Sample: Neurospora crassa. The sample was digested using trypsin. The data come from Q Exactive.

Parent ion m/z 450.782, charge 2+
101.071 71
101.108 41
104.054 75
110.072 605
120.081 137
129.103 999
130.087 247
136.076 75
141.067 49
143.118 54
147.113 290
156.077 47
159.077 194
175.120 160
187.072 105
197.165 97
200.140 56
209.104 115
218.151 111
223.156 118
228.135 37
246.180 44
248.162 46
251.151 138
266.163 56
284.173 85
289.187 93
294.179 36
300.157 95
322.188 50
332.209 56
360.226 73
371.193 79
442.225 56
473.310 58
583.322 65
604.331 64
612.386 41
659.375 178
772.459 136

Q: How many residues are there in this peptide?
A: It has 9 residues.

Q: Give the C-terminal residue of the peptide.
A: That is lysine (K).

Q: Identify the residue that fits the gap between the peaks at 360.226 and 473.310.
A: Measured gap 113.084 versus residue mass 113.084: a match to leucine or isoleucine (L/I).

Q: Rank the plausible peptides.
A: KLGELAAAK
Estimated probability: 99%

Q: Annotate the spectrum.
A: [(101.108, "a(1)"), (129.103, "y(1)-H2O"), (130.087, "y(1)-NH3"), (147.113, "y(1)"), (200.140, "y(2)-H2O"), (218.151, "y(2)"), (289.187, "y(3)"), (300.157, "internal LGE"), (360.226, "y(4)"), (371.193, "internal GELA"), (473.310, "y(5)"), (659.375, "y(7)"), (772.459, "y(8)")]